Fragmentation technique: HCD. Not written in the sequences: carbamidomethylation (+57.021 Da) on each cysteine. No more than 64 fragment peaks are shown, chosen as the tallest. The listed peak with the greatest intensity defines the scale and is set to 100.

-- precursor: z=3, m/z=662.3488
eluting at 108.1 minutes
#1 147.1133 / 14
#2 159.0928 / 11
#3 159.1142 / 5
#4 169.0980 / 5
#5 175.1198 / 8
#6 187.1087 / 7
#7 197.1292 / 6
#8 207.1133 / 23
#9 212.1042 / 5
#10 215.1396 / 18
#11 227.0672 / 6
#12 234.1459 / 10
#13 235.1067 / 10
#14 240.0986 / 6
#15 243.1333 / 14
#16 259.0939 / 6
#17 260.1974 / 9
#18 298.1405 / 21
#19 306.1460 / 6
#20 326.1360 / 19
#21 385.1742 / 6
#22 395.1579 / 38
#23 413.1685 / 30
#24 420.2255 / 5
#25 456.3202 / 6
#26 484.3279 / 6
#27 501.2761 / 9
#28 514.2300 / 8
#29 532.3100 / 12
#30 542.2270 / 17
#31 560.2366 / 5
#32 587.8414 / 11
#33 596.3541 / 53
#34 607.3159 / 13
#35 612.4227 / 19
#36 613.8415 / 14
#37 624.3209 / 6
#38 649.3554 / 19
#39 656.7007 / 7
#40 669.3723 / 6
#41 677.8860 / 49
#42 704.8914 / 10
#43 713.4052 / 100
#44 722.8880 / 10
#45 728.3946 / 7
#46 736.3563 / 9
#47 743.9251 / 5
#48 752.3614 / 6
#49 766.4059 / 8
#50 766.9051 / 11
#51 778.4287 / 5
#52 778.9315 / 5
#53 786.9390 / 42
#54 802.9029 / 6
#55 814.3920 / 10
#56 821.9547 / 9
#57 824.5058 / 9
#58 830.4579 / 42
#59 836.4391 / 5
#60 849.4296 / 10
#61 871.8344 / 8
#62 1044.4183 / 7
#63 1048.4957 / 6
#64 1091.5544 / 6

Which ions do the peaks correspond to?
147.1133 (y1), 260.1974 (y2), 456.3202 (y4), 612.4227 (y5), 824.5058 (y7), 596.3541 (y10^2+), 677.8860 (y11^2+), 713.4052 (y12^2+), 786.9390 (y13^2+), 830.4579 (y14^2+), 227.0672 (b2), 326.1360 (b3), 413.1685 (b4), 560.2366 (b5), 587.8414 (y10-17^2+), 669.3723 (y11-17^2+), 704.8914 (y12-17^2+), 778.4287 (y13-17^2+), 395.1579 (b4-18), 542.2270 (b5-18), 298.1405 (a3), 385.1742 (a4), 159.1142 (int(VS-28)), 169.0980 (int(VS-18)), 187.1087 (int(VS)), 197.1292 (int(PV)), 207.1133 (int(SF-28)), 212.1042 (int(PN)), 235.1067 (int(SF)), 306.1460 (int(SFA)), 778.9315 (y13-17^2+ M+1)

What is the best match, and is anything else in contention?
(pyro)-QDVSFAYPNRPDRPVLK [almost certain]

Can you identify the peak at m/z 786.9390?
The annotation at m/z 786.9390 is y13^2+, which stands for the last 13 residues (FAYPNRPDRPVLK), charge 2+.